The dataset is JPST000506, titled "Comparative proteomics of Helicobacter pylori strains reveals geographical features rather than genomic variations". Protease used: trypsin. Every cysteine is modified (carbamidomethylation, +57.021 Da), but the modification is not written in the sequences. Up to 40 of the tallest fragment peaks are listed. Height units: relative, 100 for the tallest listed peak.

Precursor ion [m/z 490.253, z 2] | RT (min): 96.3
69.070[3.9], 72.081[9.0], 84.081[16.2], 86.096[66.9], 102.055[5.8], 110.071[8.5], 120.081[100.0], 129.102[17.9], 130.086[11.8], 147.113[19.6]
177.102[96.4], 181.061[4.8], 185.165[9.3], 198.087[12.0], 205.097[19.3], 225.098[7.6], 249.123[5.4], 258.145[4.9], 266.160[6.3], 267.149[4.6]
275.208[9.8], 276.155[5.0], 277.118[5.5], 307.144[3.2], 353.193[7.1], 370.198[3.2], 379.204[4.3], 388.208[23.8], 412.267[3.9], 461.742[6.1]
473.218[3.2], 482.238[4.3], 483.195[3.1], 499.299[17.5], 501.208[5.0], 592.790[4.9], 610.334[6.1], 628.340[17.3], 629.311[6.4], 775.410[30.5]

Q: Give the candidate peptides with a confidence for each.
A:
  GFFESHKK | confident, 99%

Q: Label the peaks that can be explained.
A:
ion	m/z
imm. K-NH3	84.081
imm. E	102.055
imm. H	110.071
imm. F	120.081
y1-H2O+	129.102
y1-NH3+	130.086
y1+	147.113
a2+	177.102
b2+	205.097
int SH	225.098
int FE-CO	249.123
int HK	266.160
y2+	275.208
int FE	277.118
int SHK	353.193
y6-H2O++	379.204
y6++	388.208
y3+	412.267
y7++	461.742
int ESHK	482.238
y4+	499.299
int FESH	501.208
y5-H2O+	610.334
y5+	628.340
y6+	775.410

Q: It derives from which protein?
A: Flagellar motor switch protein (HPATCC43504_01324, A0AAD1DCD8, Helicobacter pylori), residues 76 to 83 (not unique: other genes encoding it, 10).

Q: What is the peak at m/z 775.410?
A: You are looking at y6+ at m/z 775.410, which corresponds to the last 6 residues (FESHKK), charge 1+.

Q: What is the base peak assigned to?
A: The m/z 120.081 peak is imm. F, meaning the immonium ion of phenylalanine.

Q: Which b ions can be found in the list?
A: b2.